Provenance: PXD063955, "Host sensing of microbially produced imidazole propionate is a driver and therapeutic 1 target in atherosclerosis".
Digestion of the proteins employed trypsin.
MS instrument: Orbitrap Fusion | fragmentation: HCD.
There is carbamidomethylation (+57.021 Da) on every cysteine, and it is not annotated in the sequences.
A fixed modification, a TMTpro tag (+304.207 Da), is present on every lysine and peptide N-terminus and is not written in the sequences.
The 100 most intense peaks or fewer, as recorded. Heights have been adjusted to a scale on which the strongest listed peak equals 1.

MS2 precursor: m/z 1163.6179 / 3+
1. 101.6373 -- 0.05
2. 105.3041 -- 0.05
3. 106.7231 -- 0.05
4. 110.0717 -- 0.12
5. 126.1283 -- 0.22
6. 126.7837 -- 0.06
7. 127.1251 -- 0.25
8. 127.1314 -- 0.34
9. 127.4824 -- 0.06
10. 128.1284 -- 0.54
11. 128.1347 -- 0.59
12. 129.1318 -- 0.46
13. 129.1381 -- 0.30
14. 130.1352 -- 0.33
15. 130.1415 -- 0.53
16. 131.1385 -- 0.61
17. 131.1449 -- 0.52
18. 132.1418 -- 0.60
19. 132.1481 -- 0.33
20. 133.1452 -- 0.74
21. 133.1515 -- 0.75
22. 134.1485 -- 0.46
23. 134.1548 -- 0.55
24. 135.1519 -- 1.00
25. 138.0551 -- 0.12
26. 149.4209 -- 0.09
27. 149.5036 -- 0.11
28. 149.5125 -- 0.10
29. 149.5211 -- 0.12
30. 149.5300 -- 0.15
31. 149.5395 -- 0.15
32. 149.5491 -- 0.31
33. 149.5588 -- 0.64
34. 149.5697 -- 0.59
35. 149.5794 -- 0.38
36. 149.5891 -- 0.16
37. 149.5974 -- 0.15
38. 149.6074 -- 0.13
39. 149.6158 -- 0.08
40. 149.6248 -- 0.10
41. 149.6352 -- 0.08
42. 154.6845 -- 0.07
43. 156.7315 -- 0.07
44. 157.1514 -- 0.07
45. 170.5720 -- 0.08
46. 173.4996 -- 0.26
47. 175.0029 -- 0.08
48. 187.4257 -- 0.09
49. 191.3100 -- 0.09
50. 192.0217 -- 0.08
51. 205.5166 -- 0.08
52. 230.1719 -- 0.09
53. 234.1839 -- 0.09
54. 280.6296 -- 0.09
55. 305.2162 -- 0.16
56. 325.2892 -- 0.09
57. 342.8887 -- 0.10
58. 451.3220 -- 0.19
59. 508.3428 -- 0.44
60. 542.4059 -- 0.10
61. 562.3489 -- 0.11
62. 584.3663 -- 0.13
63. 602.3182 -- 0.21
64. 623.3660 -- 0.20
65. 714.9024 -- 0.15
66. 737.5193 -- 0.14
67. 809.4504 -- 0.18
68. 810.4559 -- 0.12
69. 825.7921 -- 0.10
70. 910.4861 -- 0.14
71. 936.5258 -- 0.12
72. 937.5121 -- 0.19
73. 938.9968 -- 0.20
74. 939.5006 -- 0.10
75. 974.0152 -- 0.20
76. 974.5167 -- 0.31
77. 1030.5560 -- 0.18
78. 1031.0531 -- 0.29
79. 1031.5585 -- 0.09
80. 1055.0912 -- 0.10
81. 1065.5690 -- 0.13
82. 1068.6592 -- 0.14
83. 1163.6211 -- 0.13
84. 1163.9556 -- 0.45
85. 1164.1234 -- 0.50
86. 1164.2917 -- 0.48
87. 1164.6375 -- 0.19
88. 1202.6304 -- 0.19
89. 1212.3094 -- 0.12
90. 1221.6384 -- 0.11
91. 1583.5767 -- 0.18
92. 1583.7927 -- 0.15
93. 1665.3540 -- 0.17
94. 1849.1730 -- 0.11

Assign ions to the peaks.
| m/z | ion |
|---|---|
| 451.3220 | y1 |
| 508.3428 | y2 |
| 623.3660 | y3 |
| 809.4504 | y4 |
| 937.5121 | y5 |
| 1065.5690 | y6 |
| 1202.6304 | y7 |
| 737.5193 | b1 |
| 1068.6592 | b4 |
| 584.3663 | b5++ |
| 714.9024 | b7++ |
| 974.0152 | b12++ |
| 1030.5560 | b13++ |
| 1163.6211 | parent+++ |
| 110.0717 | immonium H |
| 305.2162 | tag ion |
| 126.1283 | reporter ion |
| 127.1251 | reporter ion |
| 127.1314 | reporter ion |
| 128.1284 | reporter ion |
| 128.1347 | reporter ion |
| 129.1318 | reporter ion |
| 129.1381 | reporter ion |
| 130.1352 | reporter ion |
| 130.1415 | reporter ion |
| 131.1385 | reporter ion |
| 131.1449 | reporter ion |
| 132.1418 | reporter ion |
| 132.1481 | reporter ion |
| 133.1452 | reporter ion |
| 133.1515 | reporter ion |
| 134.1485 | reporter ion |
| 134.1548 | reporter ion |
| 135.1519 | reporter ion |
| 810.4559 | y4 M+1 |
| 974.5167 | b12++ M+1 |
| 1031.0531 | b13++ M+1 |
| 1031.5585 | b13++ M+2 |
| 1163.9556 | parent+++ M+1 |
| 1164.2917 | parent+++ M+2 |

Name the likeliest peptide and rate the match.
KTETVCTFQDGALVQHQQWDGK
Probability: 99%

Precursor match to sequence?
Referenced to the computed m/z of 1163.6186, the error is -0.6 ppm.